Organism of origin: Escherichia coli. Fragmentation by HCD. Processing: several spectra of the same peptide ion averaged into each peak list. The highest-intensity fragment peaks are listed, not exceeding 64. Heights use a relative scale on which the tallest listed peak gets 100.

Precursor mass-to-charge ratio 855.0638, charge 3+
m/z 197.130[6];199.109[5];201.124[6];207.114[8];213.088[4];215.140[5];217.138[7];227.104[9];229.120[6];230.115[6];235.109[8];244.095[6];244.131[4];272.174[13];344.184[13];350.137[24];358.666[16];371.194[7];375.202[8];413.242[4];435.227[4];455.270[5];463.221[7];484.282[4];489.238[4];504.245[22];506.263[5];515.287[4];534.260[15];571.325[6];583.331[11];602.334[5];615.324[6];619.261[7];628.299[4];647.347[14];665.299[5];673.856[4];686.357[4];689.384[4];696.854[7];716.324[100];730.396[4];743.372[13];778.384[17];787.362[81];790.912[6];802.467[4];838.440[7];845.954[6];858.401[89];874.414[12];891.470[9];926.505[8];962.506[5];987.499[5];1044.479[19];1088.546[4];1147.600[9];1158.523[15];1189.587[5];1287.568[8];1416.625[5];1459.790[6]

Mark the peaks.
375.202 = y3; 504.245 = y4; 716.324 = y6; 358.666 = y6^2; 787.362 = y7; 858.401 = y8; 1044.479 = y9; 1158.523 = y10; 1287.568 = y11; 235.109 = b2; 350.137 = b3; 463.221 = b4; 534.260 = b5; 647.347 = b6; 778.384 = b7; 891.470 = b8; 962.506 = b9; 207.114 = a2; 435.227 = a4; 506.263 = a5; 201.124 = int DL-28; 213.088 = int PD; 229.120 = int DL; 244.095 = int EN; 371.194 = int ADLA; 413.242 = int DLAL

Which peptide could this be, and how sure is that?
YADLALMIANAEENWAAPDEAER (prob. 0.99)

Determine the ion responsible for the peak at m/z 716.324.
Ion: y6. m/z: 716.324. Corresponds to the last 6 residues (PDEAER), charge 1+.

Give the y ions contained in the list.
y3, y4, y6, y7, y8, y9, y10 and y11.

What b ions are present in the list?
b2, b3, b4, b5, b6, b7, b8 and b9.

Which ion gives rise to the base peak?
The peak at m/z 716.324 is assigned to y6, which represents the last 6 residues (PDEAER), charge 1+.